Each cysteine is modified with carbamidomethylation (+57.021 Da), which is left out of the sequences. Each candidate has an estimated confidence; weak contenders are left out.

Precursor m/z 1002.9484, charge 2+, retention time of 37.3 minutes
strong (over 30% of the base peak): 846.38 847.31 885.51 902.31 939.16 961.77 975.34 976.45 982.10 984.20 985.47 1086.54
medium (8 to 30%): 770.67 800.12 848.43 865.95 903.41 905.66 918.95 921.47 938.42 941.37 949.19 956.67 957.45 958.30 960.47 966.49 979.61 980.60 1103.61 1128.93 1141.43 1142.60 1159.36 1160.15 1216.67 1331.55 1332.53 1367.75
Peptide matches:
  AQTEEDDLQEPKGDLTES: good
Modifications: none
Chemical formula: C81H129N21O38
Share of listed intensity explained: 37%
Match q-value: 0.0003
From protein: A-kinase anchor protein 12 (Akap12, Q9WTQ5)
Residues: 1667-1684
Peak annotations:
846.38  y8
975.34  y9 +E
1103.61  y10 +Q
1216.67  y11 +L
1331.55  y12 +D
902.31  b8
1159.36  b10 +QE
957.45  y9-H2O
1141.43  b10-H2O
847.31  y8 isotope
903.41  b8 isotope
976.45  y9 isotope

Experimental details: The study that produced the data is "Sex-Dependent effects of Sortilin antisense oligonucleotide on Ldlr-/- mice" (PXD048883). Sample source (organism): Mus musculus. Recorded for this sample: material: aortic arch; genotype: Ldlr knockout; medium: high-fat diet; time: 15 weeks of treatment; treatment: control antisense oligonucleotide (ASO-CT). Peptides were generated by digestion with trypsin. Tandem mass spectra were obtained on Orbitrap Fusion Lumos by means of CID fragmentation. Fragment tolerance: 0.5 m/z.